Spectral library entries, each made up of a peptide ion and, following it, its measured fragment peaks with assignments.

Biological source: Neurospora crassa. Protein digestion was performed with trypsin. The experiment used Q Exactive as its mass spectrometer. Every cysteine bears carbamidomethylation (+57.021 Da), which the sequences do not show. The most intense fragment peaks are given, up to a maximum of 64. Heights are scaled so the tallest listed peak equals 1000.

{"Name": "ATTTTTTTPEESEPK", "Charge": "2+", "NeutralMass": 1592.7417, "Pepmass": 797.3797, "mz_array": [1583.46, 1219.56, 1129.56, 1118.53, 1100.50, 1093.16, 1017.47, 992.51, 975.46, 916.42, 898.40, 895.44, 816.37, 815.38, 655.26, 603.27, 589.29, 575.27, 572.22, 554.21, 544.23, 541.27, 526.21, 523.25, 470.22, 466.20, 460.24, 458.23, 457.19, 452.21, 440.21, 422.20, 387.19, 357.18, 356.15, 355.17, 351.17, 339.17, 338.14, 320.14, 286.14, 281.52, 268.13, 256.13, 244.17, 242.11, 240.13, 238.12, 227.10, 226.16, 211.11, 203.10, 185.09, 175.11, 173.09, 167.08, 157.10, 155.08, 147.11, 145.10, 130.09, 129.10, 110.07, 100.08], "intensity_array": [61, 112, 68, 380, 70, 72, 333, 596, 66, 311, 83, 93, 369, 1000, 73, 76, 98, 90, 253, 167, 94, 63, 64, 65, 91, 435, 246, 72, 66, 79, 110, 100, 69, 347, 372, 84, 64, 248, 199, 60, 211, 61, 301, 371, 783, 87, 89, 268, 210, 77, 75, 119, 689, 107, 123, 66, 103, 122, 78, 240, 96, 347, 321, 63], "ion": ["", "y11", "", "y10", "y10-H2O", "", "y9", "", "", "y8", "", "", "", "y7", "", "", "y5", "", "int. PEESE", "", "", "", "", "", "", "", "y4", "b5-H2O", "", "", "", "", "", "b4-H2O", "int. PEE", "", "", "", "", "", "", "", "", "b3-H2O", "y2", "", "", "", "", "y2-H2O", "", "", "", "", "b2", "", "", "b2-H2O", "y1", "a2", "y1-NH3", "y1-H2O", "", ""]}
Chance of being right: 99%

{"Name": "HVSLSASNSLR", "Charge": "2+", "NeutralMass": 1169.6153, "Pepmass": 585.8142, "mz_array": [1034.56, 1033.57, 934.50, 917.47, 916.49, 847.45, 831.47, 814.44, 799.46, 734.38, 730.36, 688.45, 647.34, 603.35, 576.30, 568.30, 484.29, 472.25, 467.26, 458.30, 442.24, 412.31, 401.16, 400.16, 386.29, 368.23, 354.18, 352.23, 341.19, 339.20, 324.17, 276.14, 270.19, 268.16, 253.17, 253.09, 246.16, 244.17, 237.14, 226.12, 215.14, 211.14, 209.14, 204.13, 195.09, 192.11, 187.14, 187.11, 186.12, 183.15, 175.12, 173.13, 164.12, 159.09, 158.09, 157.11, 147.11, 138.07, 136.08, 130.09, 129.10, 112.09, 110.07, 101.07], "intensity_array": [59, 183, 577, 22, 20, 45, 191, 23, 43, 78, 72, 17, 20, 61, 19, 26, 1000, 17, 48, 44, 74, 107, 19, 16, 15, 44, 20, 17, 54, 15, 15, 45, 44, 16, 151, 42, 21, 22, 265, 19, 53, 50, 593, 54, 25, 19, 130, 22, 21, 22, 221, 24, 113, 20, 24, 21, 69, 72, 109, 42, 185, 19, 693, 23], "ion": ["", "y10", "y9", "y9-NH3", "y9-H2O", "y8", "", "", "", "y7", "", "", "y6", "", "y5", "", "", "y4-NH3", "", "", "", "", "", "", "", "", "", "", "", "", "b3", "", "y2-H2O", "", "", "", "", "", "b2", "", "", "", "a2", "", "", "", "", "int. VS", "", "", "y1", "", "", "", "y1-NH3", "y1-H2O", "", "", "", "", "", "imm. R-NH3", "imm. H", ""]}
Chance of being right: 99%